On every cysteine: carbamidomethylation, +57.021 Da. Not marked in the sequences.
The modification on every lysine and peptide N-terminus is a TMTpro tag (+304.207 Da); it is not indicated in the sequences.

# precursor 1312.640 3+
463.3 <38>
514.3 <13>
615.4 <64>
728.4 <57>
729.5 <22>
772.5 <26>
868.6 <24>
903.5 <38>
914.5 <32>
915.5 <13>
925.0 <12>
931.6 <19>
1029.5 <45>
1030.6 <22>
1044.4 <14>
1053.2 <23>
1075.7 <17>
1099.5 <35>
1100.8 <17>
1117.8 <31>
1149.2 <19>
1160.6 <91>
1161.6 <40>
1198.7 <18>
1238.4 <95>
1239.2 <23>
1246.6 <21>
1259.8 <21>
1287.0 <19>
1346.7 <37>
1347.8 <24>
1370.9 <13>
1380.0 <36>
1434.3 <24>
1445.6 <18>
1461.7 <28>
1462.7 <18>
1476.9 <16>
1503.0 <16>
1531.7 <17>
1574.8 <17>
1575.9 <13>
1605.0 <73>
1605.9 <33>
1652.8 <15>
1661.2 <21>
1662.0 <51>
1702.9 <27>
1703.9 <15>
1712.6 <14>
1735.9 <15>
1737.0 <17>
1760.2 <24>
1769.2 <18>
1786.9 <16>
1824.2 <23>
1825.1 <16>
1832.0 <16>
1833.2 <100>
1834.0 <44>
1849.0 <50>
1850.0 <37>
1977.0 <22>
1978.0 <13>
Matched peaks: 514.3 y(4), 615.4 y(5) +T, 728.4 y(6) +L, 914.5 y(7) +W, 1029.5 y(8) +D, 1160.6 y(9) +M, 1259.8 y(10) +V, 1346.7 y(11) +S, 1461.7 y(12) +D, 1574.8 y(13) +L, 1702.9 y(14) +Q, 463.3 b(2) +GT, 772.5 b(5) +PPD, 903.5 b(6) +M, 1099.5 b(8) +PV, 1246.6 b(9) +F, 1476.9 b(11) +TE, 1735.9 b(13) +QM, 868.6 b(13)++, 1849.0 b(14) +I, 925.0 b(14)++, 1977.0 b(15) +Q, 1053.2 b(16)++ +Q, 1117.8 b(17)++ +E, 1238.4 b(19)++ +QL, 1605.0 b(25)++, 1661.2 b(26)++ +L, 1769.2 b(28)++ +TN, 1833.2 b(29)++ +Q, 1380.0 b(22)-H2O++, 1503.0 b(24)-H2O++, 1824.2 b(29)-H2O++, 1044.4 y(17)++ or b(16)-H2O++, 729.5 y(6) M+1, 915.5 y(7) M+1, 1030.6 y(8) M+1, 1161.6 y(9) M+1, 1462.7 y(12) M+1, 1575.9 y(13) M+1, 1703.9 y(14) M+1, 1737.0 b(13) M+1, 1850.0 b(14) M+1, 1978.0 b(15) M+1
Peptide matches:
1. GTPPDMPVFTEQMIQQEQLDSVMDWLTNQPR (firm)
PTMs: only the fixed ones
Chemical formula: C165[13C]7H268N42[15N]2O55S3
Matched intensity: 75%
Bond coverage: 23 of 30
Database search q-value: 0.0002
Residues the ladder does not order: G1-T2, P3-D5, P7-V8, T10-E11, Q12-M13, P30-R31

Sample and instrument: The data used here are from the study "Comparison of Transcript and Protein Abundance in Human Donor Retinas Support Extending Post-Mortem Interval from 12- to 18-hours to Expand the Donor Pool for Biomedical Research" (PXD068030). The sample material stems from Homo sapiens. Conditions of this sample: material: retina (macular punch inferior to fovea); mixed in multiplex: post-mortem interval 12 h and 18 h, 7 donors; fraction: high pH fraction 29% acetonitrile. The protein sample was treated with trypsin for digestion. The fragmentation method was CID, and the measurements were made on Orbitrap Eclipse. MS2 resolution: low (0.5 m/z tolerance).